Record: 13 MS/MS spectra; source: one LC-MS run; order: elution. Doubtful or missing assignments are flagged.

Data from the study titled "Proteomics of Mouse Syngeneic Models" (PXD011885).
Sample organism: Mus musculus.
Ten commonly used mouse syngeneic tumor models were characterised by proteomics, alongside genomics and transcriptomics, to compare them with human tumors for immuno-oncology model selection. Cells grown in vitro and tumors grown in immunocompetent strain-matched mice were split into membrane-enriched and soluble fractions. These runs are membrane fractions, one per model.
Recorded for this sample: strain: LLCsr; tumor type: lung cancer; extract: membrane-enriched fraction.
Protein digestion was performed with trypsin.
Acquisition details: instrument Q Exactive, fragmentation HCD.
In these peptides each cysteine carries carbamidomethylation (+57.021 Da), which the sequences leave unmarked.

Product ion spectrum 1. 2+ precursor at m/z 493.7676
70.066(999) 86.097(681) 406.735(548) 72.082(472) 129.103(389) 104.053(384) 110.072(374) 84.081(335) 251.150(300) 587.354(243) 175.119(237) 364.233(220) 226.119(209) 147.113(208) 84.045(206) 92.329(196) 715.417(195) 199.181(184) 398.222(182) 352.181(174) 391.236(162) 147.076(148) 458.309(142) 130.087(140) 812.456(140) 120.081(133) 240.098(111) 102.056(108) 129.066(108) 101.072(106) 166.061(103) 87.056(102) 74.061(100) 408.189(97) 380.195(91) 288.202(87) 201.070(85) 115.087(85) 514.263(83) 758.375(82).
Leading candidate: SSPQEAVLR
ID confidence: 99%
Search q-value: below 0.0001 | Organism: Mus musculus | Measured neutral mass: 985.521 Da
Fragment assignments: imm(P) = 70.07, imm(V) = 72.08, imm(E-H2O) = 84.05, imm(L/I) = 86.10, imm(Q) = 101.07, imm(E) = 102.06, a2+ = 147.08, y1+ = 175.12, int. PQ = 226.12, y2+ = 288.20, y7-NH3++ = 398.22, y7++ = 406.74, y4+ = 458.31, y5+ = 587.35, y6+ = 715.42, y7+ = 812.46

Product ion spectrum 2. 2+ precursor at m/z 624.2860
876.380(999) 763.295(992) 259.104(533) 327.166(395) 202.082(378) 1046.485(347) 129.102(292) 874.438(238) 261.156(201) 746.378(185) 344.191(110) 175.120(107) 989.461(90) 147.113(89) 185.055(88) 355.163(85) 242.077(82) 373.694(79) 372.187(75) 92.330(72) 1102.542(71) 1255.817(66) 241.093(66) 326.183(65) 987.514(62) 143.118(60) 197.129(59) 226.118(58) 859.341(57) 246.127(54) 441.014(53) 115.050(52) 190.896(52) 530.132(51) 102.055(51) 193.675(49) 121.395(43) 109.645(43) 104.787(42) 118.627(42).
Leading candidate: NSGSAAEQEQAR
ID confidence: 90%
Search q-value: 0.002 | Organism: Mus musculus | Measured neutral mass: 1246.557 Da
Fragment assignments: imm(E) = 102.06, y1+ = 175.12, b2-NH3+ = 185.06, b2+ = 202.08, b3-H2O+ = 241.09, b3-NH3+ = 242.08, b3+ = 259.10, y9+ = 989.46, y10+ = 1046.49

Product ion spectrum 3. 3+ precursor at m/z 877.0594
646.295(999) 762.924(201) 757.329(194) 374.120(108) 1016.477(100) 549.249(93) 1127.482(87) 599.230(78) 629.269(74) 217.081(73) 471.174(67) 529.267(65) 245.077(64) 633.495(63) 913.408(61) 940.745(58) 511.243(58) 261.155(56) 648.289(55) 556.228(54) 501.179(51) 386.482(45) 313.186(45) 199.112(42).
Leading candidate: QAISEPDEEQLEDEELQPCQNK
ID confidence: 90%
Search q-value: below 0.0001 | Organism: Mus musculus | Measured neutral mass: 2628.156 Da
Fragment assignments: int. SE = 217.08, int. DE = 245.08, y2+ = 261.16, b3+ = 313.19, int. DEE = 374.12, int. EPDE = 471.17, int. PDEEQ = 599.23, y5-NH3+ = 629.27, y5+ = 646.30, y6-NH3+ = 757.33, y8+ = 1016.48, b10+ = 1127.48

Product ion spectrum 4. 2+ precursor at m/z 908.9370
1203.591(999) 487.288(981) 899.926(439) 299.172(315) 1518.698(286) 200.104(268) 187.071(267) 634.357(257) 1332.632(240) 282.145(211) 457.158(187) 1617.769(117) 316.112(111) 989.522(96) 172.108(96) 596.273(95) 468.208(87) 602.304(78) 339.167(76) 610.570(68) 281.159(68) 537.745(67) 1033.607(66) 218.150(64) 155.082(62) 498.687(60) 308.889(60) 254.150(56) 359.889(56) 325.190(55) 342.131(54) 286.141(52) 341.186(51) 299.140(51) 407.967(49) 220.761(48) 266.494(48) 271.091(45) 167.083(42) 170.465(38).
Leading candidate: QAVGEEPDEDLFPTAAK
ID confidence: 90%
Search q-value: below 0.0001 | Organism: Mus musculus | Measured neutral mass: 1815.859 Da
Fragment assignments: a2+ = 172.11, int. GE = 187.07, b2+ = 200.10, y2+ = 218.15, b3-H2O+ = 281.16, b3-NH3+ = 282.15, int. VGE = 286.14, b3+ = 299.17, int. GEE = 316.11, b4-NH3+ = 339.17, int. EPD = 342.13, int. PDED = 457.16, b5-NH3+ = 468.21, y5+ = 487.29, b6-H2O+ = 596.27, y11++ = 602.30, y6+ = 634.36, p-H2O++ = 899.93, y11+ = 1203.59, y12+ = 1332.63, y14+ = 1518.70, y15+ = 1617.77

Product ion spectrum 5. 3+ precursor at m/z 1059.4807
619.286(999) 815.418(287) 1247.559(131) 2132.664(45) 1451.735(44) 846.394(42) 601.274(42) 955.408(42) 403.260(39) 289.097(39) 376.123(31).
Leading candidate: ITSSGEAAEWEDPDLSLQGSCQPVPSCQK
ID confidence: 60%
Measured neutral mass: 3175.420 Da
Fragment assignments: int. CQ = 289.10, y5-H2O+ = 601.27, y5+ = 619.29, y7+ = 815.42, b9+ = 846.39, y11+ = 1247.56

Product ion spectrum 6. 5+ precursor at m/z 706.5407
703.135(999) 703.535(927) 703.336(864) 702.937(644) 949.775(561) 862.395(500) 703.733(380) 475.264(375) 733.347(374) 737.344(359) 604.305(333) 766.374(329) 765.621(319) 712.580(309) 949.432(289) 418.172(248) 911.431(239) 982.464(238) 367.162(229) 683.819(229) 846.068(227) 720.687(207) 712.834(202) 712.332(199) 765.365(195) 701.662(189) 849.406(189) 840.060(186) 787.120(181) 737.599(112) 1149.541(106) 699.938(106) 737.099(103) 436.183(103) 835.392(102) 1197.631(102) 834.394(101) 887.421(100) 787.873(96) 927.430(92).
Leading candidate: QPGTSLVDADTFHHQVRDDIFSSLEEEGKDR
ID confidence: 90%
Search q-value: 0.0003 | Organism: Mus musculus | Measured neutral mass: 3527.667 Da
Fragment assignments: b4-NH3+ = 367.16, y4+ = 475.26, y5+ = 604.31, p-H2O^5 = 702.94, p-NH3^5 = 703.14, p-NH3^5 M+1 = 703.34, p-NH3^5 M+2 = 703.54, p-NH3^5 M+3 = 703.73, y18+++ = 720.69, y6+ = 733.35, y19+++ = 766.37, y7+ = 862.40, y22+++ = 887.42, y24+++ = 949.43, y25+++ = 982.46, y10+ = 1149.54

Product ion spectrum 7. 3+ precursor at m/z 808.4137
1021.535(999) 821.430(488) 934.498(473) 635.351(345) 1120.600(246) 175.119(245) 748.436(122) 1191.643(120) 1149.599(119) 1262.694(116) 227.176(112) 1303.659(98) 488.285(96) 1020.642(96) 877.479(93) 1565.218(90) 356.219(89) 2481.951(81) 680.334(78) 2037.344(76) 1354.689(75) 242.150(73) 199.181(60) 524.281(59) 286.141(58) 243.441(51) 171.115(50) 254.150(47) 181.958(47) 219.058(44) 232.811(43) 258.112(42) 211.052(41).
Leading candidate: GTIQELGQNQYAVSGEIFVVDR
ID confidence: 90%
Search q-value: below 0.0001 | Organism: Mus musculus | Measured neutral mass: 2422.219 Da
Fragment assignments: int. LG = 171.12, y1+ = 175.12, int. IQ = 242.15, b3-H2O+ = 254.15, y4+ = 488.29, y5+ = 635.35, y6+ = 748.44, y7+ = 877.48, y8+ = 934.50, y9+ = 1021.54, y10+ = 1120.60, y11+ = 1191.64, y12+ = 1354.69

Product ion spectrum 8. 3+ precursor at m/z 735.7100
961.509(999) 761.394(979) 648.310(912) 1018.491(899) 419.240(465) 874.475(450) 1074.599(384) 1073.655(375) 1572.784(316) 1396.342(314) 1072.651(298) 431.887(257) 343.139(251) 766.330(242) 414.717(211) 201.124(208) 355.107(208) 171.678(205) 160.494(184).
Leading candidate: AQQELTSNVCLSILNDFPR
ID confidence: 90%
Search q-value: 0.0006 | Organism: Mus musculus | Measured neutral mass: 2204.108 Da
Fragment assignments: int. LS = 201.12, y3+ = 419.24, y5+ = 648.31, y6+ = 761.39, y7+ = 874.48, y8+ = 961.51, y9+ = 1074.60

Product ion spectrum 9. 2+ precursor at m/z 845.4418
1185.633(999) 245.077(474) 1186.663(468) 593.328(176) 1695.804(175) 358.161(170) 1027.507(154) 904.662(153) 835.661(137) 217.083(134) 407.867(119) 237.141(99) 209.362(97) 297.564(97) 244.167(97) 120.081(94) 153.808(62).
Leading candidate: DEIFPADLVLLSSDR
ID confidence: 60%
Measured neutral mass: 1688.869 Da
Fragment assignments: imm(F) = 120.08, a2+ = 217.08, b2+ = 245.08, b3+ = 358.16, y11++ = 593.33, y11+ = 1185.63

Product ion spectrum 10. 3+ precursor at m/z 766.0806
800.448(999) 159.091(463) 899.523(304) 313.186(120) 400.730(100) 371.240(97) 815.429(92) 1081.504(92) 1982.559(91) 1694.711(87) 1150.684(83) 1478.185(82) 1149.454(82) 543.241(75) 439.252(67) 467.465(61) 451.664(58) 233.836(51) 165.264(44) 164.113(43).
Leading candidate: VVNLNGELGDSWIVPLDNLTK
ID confidence: 60%
Measured neutral mass: 2295.220 Da
Fragment assignments: imm(W) = 159.09, b3+ = 313.19, y7++ = 400.73, y7+ = 800.45, y8+ = 899.52, b11-NH3+ = 1081.50

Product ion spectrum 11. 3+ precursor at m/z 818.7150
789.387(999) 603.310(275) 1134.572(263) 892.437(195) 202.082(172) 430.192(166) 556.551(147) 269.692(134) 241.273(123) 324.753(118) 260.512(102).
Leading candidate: SNLDPFNQYTEDQIWDALER
ID confidence: 60%
Measured neutral mass: 2453.123 Da
Fragment assignments: b2+ = 202.08, b4+ = 430.19, y5+ = 603.31, y6+ = 789.39

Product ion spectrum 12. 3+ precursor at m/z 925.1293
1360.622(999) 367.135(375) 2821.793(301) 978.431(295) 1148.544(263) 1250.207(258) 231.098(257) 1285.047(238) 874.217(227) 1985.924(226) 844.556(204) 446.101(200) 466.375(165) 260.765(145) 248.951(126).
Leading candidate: TESVQNVVVSGLLSPDGLACDWLGEK
ID confidence: 60%
Measured neutral mass: 2772.366 Da
Fragment assignments: b2+ = 231.10, y8+ = 978.43, y10+ = 1148.54, y12+ = 1360.62

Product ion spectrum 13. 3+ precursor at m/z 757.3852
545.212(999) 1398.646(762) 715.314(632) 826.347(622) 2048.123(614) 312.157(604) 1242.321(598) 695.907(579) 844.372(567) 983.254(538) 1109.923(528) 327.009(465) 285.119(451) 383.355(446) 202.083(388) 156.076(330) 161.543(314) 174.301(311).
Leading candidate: NSTIVFPLPVDMLQGIMGSNH
ID confidence: 90%
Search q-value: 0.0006 | Organism: Mus musculus | Measured neutral mass: 2269.134 Da
Fragment assignments: y1+ = 156.08, b2+ = 202.08, b3-H2O+ = 285.12, int. PVD = 312.16, y5+ = 545.21, y7+ = 715.31, y8-NH3+ = 826.35, y13+ = 1398.65